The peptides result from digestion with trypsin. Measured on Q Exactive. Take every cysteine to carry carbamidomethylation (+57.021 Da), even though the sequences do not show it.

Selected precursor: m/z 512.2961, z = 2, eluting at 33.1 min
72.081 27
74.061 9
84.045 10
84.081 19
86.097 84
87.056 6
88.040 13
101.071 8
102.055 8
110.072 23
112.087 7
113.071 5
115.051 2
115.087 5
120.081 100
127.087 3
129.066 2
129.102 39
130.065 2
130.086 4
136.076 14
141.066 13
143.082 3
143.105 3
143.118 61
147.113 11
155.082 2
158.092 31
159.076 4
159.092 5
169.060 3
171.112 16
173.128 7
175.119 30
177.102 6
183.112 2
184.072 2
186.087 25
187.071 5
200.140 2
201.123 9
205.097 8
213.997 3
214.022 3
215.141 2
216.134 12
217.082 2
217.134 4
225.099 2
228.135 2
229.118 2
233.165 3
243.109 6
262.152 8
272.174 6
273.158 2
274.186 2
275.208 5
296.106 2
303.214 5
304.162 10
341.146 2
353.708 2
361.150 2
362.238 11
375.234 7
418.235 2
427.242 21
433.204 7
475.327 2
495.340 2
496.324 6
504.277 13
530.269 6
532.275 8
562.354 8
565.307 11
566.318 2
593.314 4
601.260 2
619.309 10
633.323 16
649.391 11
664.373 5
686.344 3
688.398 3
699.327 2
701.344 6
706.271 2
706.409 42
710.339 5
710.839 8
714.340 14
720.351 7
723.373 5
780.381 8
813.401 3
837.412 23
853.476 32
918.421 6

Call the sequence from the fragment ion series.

Precursor record: m/z 512.2961 | charge 2+ | neutral mass 1022.578 Da.

Series: y; read from: C-terminus; start: water plus a proton (19.018):
y1 147.113: +128.095 = K
y2 275.208: +128.095 = K
y3 362.238: +87.030 = S
y4 475.327: +113.089 = L/I
y5 562.354: +87.027 = S
y6 649.391: +87.037 = S
y7 706.409: +57.018 = G
y8 853.476: +147.067 = F
Subtract the last y ion from the whole peptide (MH+): 170.11 = a gap that may be A + V, or G + L/I (this step gives no order)

Together the steps give {170.11}FGSSLSKK, with each open stretch written as its mass. Leu and Ile weigh the same, so both are written L.

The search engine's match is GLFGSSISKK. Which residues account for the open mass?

- GL: calculated 170.106, observed 170.11
The peptide's calculated mass is 1022.576 Da.

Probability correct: 99%
Matched peaks: Imm-K-NH3 (84.081); Imm-L/I (86.097); Imm-F (120.081); y1-H2O (129.102); y1-NH3 (130.086); a2 (143.118); y1 (147.113); b2 (171.112); y2 (275.208); y7++ (353.708); y3 (362.238); y8-H2O++ (418.235); y8++ (427.242); y4 (475.327); y5 (562.354); y6 (649.391); y7-H2O (688.398); y7 (706.409); y8 (853.476)
Further peaks fit a co-eluting peptide: NAGFTVEER, charge 2, m/z 511.75; its peaks: y1 (175.119); b2 (186.087); b3 (243.109); y2 (304.162); y3 (433.204); y4 (532.275); y5 (633.323); y7 (837.412)